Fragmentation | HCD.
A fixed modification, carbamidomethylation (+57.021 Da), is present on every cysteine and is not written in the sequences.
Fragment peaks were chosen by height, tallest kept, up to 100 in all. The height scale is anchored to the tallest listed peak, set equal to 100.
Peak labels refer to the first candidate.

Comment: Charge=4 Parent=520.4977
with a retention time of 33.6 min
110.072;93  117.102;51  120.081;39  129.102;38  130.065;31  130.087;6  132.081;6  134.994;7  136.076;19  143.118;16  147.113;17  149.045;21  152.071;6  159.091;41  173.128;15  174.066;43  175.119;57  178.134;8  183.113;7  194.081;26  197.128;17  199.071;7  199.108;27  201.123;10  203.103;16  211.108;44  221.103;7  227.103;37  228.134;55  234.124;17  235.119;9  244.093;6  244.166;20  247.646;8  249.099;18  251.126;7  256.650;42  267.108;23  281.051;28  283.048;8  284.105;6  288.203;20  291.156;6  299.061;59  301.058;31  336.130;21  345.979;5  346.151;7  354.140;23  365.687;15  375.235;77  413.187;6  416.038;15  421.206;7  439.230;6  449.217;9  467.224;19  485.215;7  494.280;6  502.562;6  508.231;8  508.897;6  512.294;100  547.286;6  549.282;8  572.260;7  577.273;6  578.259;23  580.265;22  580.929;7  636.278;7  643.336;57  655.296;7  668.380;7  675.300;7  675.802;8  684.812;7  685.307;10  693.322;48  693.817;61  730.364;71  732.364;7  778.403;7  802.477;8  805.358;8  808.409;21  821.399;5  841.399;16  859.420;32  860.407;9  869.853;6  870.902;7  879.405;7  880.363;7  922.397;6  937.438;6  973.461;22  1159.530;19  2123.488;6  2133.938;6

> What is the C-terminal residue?
Arginine, symbol R.

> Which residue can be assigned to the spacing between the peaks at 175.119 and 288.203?
Measured gap 113.084 versus residue mass 113.084: a match to leucine or isoleucine (L/I).

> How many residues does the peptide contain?
Number of residues: 17.

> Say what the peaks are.
y4: 512.294
Imm-H: 110.072
y3: 375.235
y6: 730.364
y1: 175.119
y5: 643.336
b2: 228.134
y11++: 693.322
b2-NH3: 211.108
y4++: 256.650
Imm-W: 159.091
int. PE: 227.103
int. PE-CO: 199.108
int. SEH: 354.140
int. EH: 267.108
y8: 973.461
y9++: 580.265
int. SEH-H2O: 336.130
y2: 288.203
int. LSEH: 467.224
y9: 1159.530
int. EH-H2O: 249.099
y7-H2O: 841.399
y6++: 365.687
int. LS-CO: 173.128
int. LS: 201.123
int. HP: 235.119
y4-H2O++: 247.646
y12+++: 508.231
y10-NH3++: 636.278
int. LS-H2O: 183.113
y7-H2O++: 421.206
y4-H2O: 494.280
int. NE: 244.093

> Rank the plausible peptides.
* VQLSEHPEWNESMHSLR | secure, 99%

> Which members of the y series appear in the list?
y1, y2, y3, y4, y5, y6, y8, y9, y11 and y12.